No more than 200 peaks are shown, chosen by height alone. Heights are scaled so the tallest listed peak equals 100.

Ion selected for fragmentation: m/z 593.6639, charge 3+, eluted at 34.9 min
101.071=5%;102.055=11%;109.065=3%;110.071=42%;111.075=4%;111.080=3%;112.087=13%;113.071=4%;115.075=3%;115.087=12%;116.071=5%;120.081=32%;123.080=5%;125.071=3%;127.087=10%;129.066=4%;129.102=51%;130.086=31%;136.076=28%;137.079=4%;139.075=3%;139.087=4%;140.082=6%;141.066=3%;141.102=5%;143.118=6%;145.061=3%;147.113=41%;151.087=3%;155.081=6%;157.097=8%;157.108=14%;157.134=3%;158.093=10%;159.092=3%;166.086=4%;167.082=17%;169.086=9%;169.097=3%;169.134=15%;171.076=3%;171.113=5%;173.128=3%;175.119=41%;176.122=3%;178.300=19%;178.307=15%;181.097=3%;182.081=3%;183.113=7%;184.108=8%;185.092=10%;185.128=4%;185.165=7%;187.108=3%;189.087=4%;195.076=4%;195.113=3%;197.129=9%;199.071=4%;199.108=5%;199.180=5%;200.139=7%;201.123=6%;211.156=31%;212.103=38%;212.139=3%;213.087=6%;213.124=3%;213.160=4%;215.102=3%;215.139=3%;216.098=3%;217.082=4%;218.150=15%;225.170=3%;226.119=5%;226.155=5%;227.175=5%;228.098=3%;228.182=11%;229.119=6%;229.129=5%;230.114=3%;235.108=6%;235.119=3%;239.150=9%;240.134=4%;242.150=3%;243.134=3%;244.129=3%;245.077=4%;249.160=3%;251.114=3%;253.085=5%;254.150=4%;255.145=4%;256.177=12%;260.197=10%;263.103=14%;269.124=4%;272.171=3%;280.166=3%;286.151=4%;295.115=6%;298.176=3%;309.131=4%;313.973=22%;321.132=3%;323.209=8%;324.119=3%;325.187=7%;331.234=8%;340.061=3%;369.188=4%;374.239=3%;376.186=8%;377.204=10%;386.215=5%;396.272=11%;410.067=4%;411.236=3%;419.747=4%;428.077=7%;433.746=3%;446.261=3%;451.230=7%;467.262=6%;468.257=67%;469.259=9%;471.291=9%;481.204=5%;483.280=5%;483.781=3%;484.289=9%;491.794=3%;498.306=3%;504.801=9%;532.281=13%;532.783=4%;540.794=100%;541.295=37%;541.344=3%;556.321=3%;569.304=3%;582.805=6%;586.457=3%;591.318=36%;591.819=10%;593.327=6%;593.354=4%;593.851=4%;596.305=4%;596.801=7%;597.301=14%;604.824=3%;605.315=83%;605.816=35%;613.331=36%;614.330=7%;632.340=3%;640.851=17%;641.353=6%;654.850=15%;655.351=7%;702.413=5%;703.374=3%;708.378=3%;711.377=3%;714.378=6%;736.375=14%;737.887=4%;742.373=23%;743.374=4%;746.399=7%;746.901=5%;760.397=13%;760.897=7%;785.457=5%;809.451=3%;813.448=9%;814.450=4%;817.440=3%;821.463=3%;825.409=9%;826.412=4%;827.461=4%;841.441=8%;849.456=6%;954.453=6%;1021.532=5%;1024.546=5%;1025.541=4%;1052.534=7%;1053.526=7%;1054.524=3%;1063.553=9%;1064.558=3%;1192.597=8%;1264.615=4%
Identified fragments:
y1+ +K	147.113
y2+ +I	260.197
y3+ +N	374.239
y4+ +P	471.291
b2+ +RV	256.177
b4+ +PD	468.257
b5+ +E	597.301
b6++ +R	377.204
b7++ +I	433.746
b8++ +V	483.280
b9++ +D	540.794
b10++ +E	605.315
b11++ +V	654.850
b12++ +P	703.374
b13++ +N	760.397
y1-H2O+	129.102
y1-NH3+	130.086
b2-NH3+	239.150
b2-NH3++	120.081
b4-NH3+	451.230
b4-NH3++	226.119
b6-NH3+	736.375
b7-NH3+	849.456
b9-NH3+	1063.553
b9-NH3++	532.281
b10-NH3+	1192.597
b10-H2O++	596.305
b10-NH3++	596.801
a2+	228.182
a5+	569.304
internal-PNI	325.187
internal-ERIV	498.306
imm. E	102.055
imm. R-NH3	112.087
b4+ M+1	469.259
b8++ M+1	483.781
b9-NH3++ M+1	532.783
b9++ M+1	541.295
b10++ M+1	605.816
b11++ M+1	655.351
b13++ M+1	760.897
b9-NH3+ M+1	1064.558
Ranking:
1. RVPDERIVDEVPNIK | very high
PTMs: none
Formula: C77H131N23O25
Calculated monoisotopic mass: 1777.9686 Da
Mass error: +0.7 ppm
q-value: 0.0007
Protein: Cryptocyanin (O3P69_003807, A0AAW0UFM7)
Protein positions: 662-676
Likely co-fragmented peptide: RVLDELTLAR, charge 2, m/z 593.35; its peaks: y1+ 175.119, b4+ 484.289, b5+ 613.331, y6+ 702.413, y7+ 817.440, b7+ 827.461

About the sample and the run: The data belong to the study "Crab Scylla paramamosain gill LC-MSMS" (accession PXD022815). This one is from Scylla paramamosain. The enzyme used for digestion was trypsin. MS2 spectra: HCD, acquired on Orbitrap Fusion Lumos.